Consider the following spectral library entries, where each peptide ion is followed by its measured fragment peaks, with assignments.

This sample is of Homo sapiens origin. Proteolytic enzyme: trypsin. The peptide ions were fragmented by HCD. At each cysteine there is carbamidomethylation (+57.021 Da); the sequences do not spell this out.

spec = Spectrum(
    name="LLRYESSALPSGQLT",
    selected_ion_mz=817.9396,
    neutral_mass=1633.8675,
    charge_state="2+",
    mz=[101.071, 114.842, 120.081, 129.102, 130.086, 136.075, 147.113, 185.092, 186.087, 197.164, 201.123, 215.139, 218.150, 224.103, 229.118, 233.148, 242.113, 242.149, 242.186, 259.140, 273.118, 289.186, 299.171, 342.176, 359.192, 370.172, 383.277, 455.261, 465.247, 466.229, 466.743, 483.255, 504.286, 506.259, 584.303, 585.288, 602.314, 675.378, 701.869, 715.399, 758.409, 760.368, 796.365, 812.388, 849.446, 892.486, 909.402, 917.913, 920.482, 974.455, 1005.571, 1031.970, 1033.566, 1097.001, 1105.501, 1129.515, 1162.047, 1217.652, 1248.582, 1274.673, 1275.657, 1276.583, 1374.737, 1402.733],
    intensity=[4, 6, 5, 35, 5, 3, 8, 6, 5, 5, 3, 4, 3, 3, 2, 8, 3, 2, 2, 12, 3, 6, 3, 4, 13, 38, 2, 6, 3, 5, 3, 17, 3, 3, 4, 5, 40, 4, 2, 4, 4, 4, 3, 3, 3, 4, 2, 3, 17, 4, 27, 3, 100, 3, 12, 6, 4, 5, 2, 6, 3, 7, 3, 14],
    label=["Imm-Q", "", "", "", "", "Imm-Y", "", "int. PS", "int. GQ", "", "", "y2-18", "", "int. PSG-18", "", "y2", "int. PSG", "int. QL", "", "", "int. SGQ", "", "int. GQL", "", "int. SSAL", "int. PSGQ", "b3", "", "", "", "", "int. PSGQL", "", "", "y6-18", "y6-17", "y6", "b5", "b13^2+", "y7", "b14^2+", "", "", "", "b7", "a8", "", "", "b8", "", "a9", "", "b9", "", "", "", "", "b11", "", "b12", "", "", "a13", "b13"]
)
Match probability: 99%

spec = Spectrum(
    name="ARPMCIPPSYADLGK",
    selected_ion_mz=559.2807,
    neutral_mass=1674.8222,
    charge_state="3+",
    mz=[101.071, 102.055, 110.071, 119.049, 120.081, 129.102, 130.086, 133.043, 136.076, 147.113, 173.128, 187.107, 201.123, 204.134, 232.075, 244.166, 251.102, 254.149, 260.196, 279.097, 294.641, 299.138, 308.638, 317.218, 327.133, 345.157, 350.134, 371.192, 420.227, 425.718, 440.211, 442.160, 456.239, 473.262, 474.244, 491.264, 498.799, 525.258, 531.219, 534.213, 537.275, 580.303, 588.276, 597.335, 601.801, 604.349, 616.268, 631.270, 648.377, 652.375, 657.313, 658.844, 666.346, 674.392, 675.387, 701.358, 729.353, 753.368, 770.403, 790.411, 819.372, 850.429, 947.482, 953.475],
    intensity=[3, 3, 6, 3, 12, 18, 6, 5, 100, 10, 4, 2, 3, 2, 3, 2, 2, 2, 4, 3, 3, 53, 6, 4, 6, 3, 2, 4, 10, 3, 2, 9, 3, 2, 16, 16, 2, 6, 2, 2, 2, 2, 4, 2, 4, 9, 16, 4, 2, 3, 3, 2, 2, 3, 15, 15, 11, 4, 2, 42, 2, 11, 10, 11],
    label=["", "", "", "", "", "y1-18", "y1-17", "Imm-C(cam)", "Imm-Y", "y1", "", "y2-17", "", "y2", "", "", "", "", "", "", "", "", "b5^2+", "y3", "", "", "int. YAD", "", "", "y8^2+", "", "", "b4", "", "y9^2+", "", "", "", "", "", "", "", "a5", "", "y11-18^2+", "", "b5", "int. PPSYAD", "", "", "", "", "y6", "", "", "a6", "b6", "", "", "", "", "y8", "y9", ""]
)
Match probability: 99%

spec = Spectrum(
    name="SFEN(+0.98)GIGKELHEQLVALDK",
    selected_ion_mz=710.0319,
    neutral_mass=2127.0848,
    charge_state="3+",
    mz=[101.071, 102.055, 110.071, 120.081, 129.102, 130.086, 136.076, 143.118, 147.113, 162.091, 173.128, 186.123, 187.144, 197.129, 199.180, 201.123, 207.113, 215.139, 226.119, 233.164, 235.107, 243.133, 244.131, 249.123, 261.157, 262.140, 277.118, 364.149, 369.177, 375.225, 408.223, 446.261, 526.789, 545.334, 550.644, 583.332, 588.991, 589.323, 595.321, 625.999, 632.004, 636.336, 658.417, 681.357, 740.411, 786.480, 796.948, 803.401, 806.440, 825.464, 840.437, 873.964, 874.460, 882.977, 915.516, 917.473, 938.494, 946.530, 947.500, 1017.559, 1052.571, 1063.540, 1165.660, 1176.625],
    intensity=[5, 7, 13, 29, 28, 8, 11, 4, 17, 4, 4, 5, 5, 5, 4, 4, 100, 19, 4, 4, 34, 16, 4, 4, 6, 12, 4, 4, 4, 6, 4, 12, 4, 5, 4, 5, 6, 7, 5, 13, 6, 4, 4, 4, 13, 5, 5, 5, 10, 15, 4, 4, 7, 29, 8, 6, 13, 4, 19, 5, 6, 7, 4, 4],
    label=["Imm-Q", "Imm-E", "Imm-H", "Imm-F", "y1-18", "y1-17", "", "", "y1", "", "", "int. GK", "", "", "", "", "a2", "int. EL-28", "", "", "b2", "int. EL", "y2-18", "int. FE-28", "", "y2", "int. FE", "b3", "", "y3", "", "y4", "y9^2+", "y5", "", "y10^2+", "y16^3+", "y16^3+ iso1", "", "", "y17^3+", "", "y6", "", "y13^2+", "y7", "y14^2+", "", "", "y15^2+", "", "y16-18^2+", "y16-17^2+", "y16^2+", "y8", "", "y17-18^2+", "", "y17^2+", "", "y9", "", "y10", ""]
)
Match probability: 99%

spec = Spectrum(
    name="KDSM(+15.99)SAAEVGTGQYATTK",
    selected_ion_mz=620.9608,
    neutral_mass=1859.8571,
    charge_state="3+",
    mz=[101.071, 102.055, 110.072, 129.102, 130.086, 131.082, 136.075, 147.113, 159.077, 189.087, 199.071, 201.087, 201.124, 212.103, 217.082, 240.098, 240.135, 244.130, 251.150, 276.155, 283.140, 286.104, 300.118, 309.631, 318.636, 349.206, 369.140, 386.675, 405.171, 419.173, 420.244, 425.197, 435.217, 454.725, 504.259, 515.229, 565.223, 583.310, 588.776, 600.232, 609.261, 614.960, 636.263, 643.296, 661.292, 689.290, 694.332, 707.304, 711.358, 744.337, 768.389, 772.339, 836.345, 849.383, 869.424, 869.584, 908.443, 909.435, 926.460, 927.452, 928.421, 935.408, 989.499, 1007.510],
    intensity=[10, 24, 16, 47, 12, 12, 19, 31, 16, 9, 12, 19, 13, 9, 18, 16, 7, 10, 14, 9, 12, 10, 10, 9, 13, 14, 22, 11, 8, 7, 20, 10, 13, 29, 12, 9, 11, 33, 13, 8, 9, 10, 31, 10, 8, 8, 8, 36, 19, 10, 47, 20, 100, 12, 28, 7, 48, 14, 60, 17, 7, 16, 8, 15],
    label=["Imm-Q", "Imm-E", "", "y1-18", "y1-17", "int. SA-28", "Imm-Y", "y1", "int. SA", "", "", "int. AE", "", "", "", "", "", "b2", "", "", "", "", "", "b6-18^2+", "b6^2+", "y3", "", "", "", "", "y4", "", "y8^2+", "y9-18^2+", "y10-18^2+", "", "b5", "y5", "", "", "", "parent-18^3+", "b6", "", "", "b7-18", "y6-17", "b7", "y6", "", "y7", "", "b8", "b17-17^2+", "y8", "", "y9-18", "y9-17", "y9", "", "", "b9", "", "y10-18"]
)
Match probability: 99%

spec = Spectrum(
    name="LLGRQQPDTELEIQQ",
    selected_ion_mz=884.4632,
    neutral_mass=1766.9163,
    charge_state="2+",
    mz=[101.071, 102.055, 110.071, 120.081, 129.102, 130.050, 136.076, 147.076, 153.414, 199.181, 204.087, 213.087, 215.139, 225.123, 227.337, 240.098, 241.081, 242.149, 243.133, 257.124, 258.108, 275.134, 286.138, 353.181, 371.192, 388.218, 440.299, 443.172, 470.249, 555.795, 556.255, 560.788, 569.796, 577.775, 583.329, 612.333, 617.335, 626.338, 634.314, 668.418, 676.857, 681.854, 682.342, 685.301, 690.859, 696.414, 747.395, 798.388, 887.426, 908.494, 926.444, 1009.535, 1072.506, 1138.586, 1139.573, 1154.532, 1223.651, 1251.673, 1252.652, 1352.687, 1380.710, 1465.774, 1493.792, 1621.857],
    intensity=[13, 5, 6, 6, 15, 20, 5, 31, 6, 12, 6, 6, 11, 11, 6, 18, 18, 30, 14, 77, 77, 39, 7, 8, 12, 11, 6, 7, 5, 6, 7, 8, 44, 7, 6, 10, 6, 28, 12, 8, 6, 5, 9, 15, 46, 69, 6, 9, 6, 26, 7, 6, 10, 36, 11, 9, 8, 32, 9, 10, 100, 12, 61, 14],
    label=["Imm-Q", "Imm-E", "", "", "", "y1-17", "", "y1", "", "a2", "", "int. PD", "int. EL-28", "int. EL-18", "", "", "", "int. IQ", "int. EL", "y2-18", "y2-17", "y2", "", "", "y3-17", "y3", "b4", "", "int. GRQQ", "", "", "b10-18^2+", "b10^2+", "", "", "y5-18", "b11-18^2+", "b11^2+", "", "a6", "", "b12-18^2+", "b12-17^2+", "int. PDTELE", "b12^2+", "b6", "b13^2+", "", "", "b8", "", "b9", "y9", "b10", "", "", "", "b11", "", "", "b12", "", "b13", "b14"]
)
Match probability: 99%